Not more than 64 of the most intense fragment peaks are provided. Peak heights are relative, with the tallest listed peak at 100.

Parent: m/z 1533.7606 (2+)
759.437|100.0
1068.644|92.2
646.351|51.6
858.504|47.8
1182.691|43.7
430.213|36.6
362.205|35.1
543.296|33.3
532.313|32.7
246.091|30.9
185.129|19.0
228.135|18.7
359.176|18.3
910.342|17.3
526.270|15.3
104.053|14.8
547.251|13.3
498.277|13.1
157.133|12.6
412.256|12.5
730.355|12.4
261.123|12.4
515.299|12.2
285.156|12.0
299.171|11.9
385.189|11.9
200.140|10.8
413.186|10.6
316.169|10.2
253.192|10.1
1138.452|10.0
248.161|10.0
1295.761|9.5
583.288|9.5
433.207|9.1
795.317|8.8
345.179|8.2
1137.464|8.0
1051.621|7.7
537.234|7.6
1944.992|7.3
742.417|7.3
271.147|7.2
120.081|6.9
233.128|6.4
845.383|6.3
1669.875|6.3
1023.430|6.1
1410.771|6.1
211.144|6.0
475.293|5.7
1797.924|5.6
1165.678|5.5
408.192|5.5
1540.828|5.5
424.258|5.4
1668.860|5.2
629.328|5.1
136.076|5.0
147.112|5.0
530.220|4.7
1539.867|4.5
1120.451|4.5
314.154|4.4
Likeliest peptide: ALMNLGFDPYFEEEDINPIVLNGLNTK - 99%
Modifications: none | Intensity explained: 84% | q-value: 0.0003 | Protein's organism: Bacillus subtilis | Precursor neutral mass: 3065.507 Da
Matched peaks: imm(M) at 104.053 | imm(F) at 120.081 | imm(Y) at 136.076 | y1 at 147.112 | a2 at 157.133 | b2 at 185.129 | internal-NL-28 at 200.140 | internal-PI at 211.144 | internal-NL at 228.135 | internal-PY-28 at 233.128 | internal-MN at 246.091 | y2 at 248.161 | internal-PY at 261.123 | internal-NLG at 285.156 | b3 at 316.169 | y3-17 at 345.179 | internal-LMN at 359.176 | y3 at 362.205 | internal-PYF at 408.192 | b4-17 at 413.186 | internal-NPIV at 424.258 | b4 at 430.213 | internal-LGFD at 433.207 | y4 at 475.293 | a5 at 515.299 | b5-17 at 526.270 | y5 at 532.313 | internal-PYFE at 537.234 | b5 at 543.296 | b6-17 at 583.288 | y6-17 at 629.328 | y6 at 646.351 | b7-17 at 730.355 | y7-17 at 742.417 | y7 at 759.437 | internal-PYFEEE at 795.317 | b8-17 at 845.383 | y8 at 858.504 | y10-17 at 1051.621 | y10 at 1068.644 | y11 at 1182.691 | y12 at 1295.761 | y15 at 1668.860 | y15 13C at 1669.875 | y16 at 1797.924 | y17 at 1944.992

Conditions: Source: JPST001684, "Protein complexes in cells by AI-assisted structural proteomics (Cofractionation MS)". Sample from Bacillus subtilis subsp. subtilis str. 168. Experimental condition: strain: 168. Digestion: trypsin. Acquisition instrument: Q Exactive.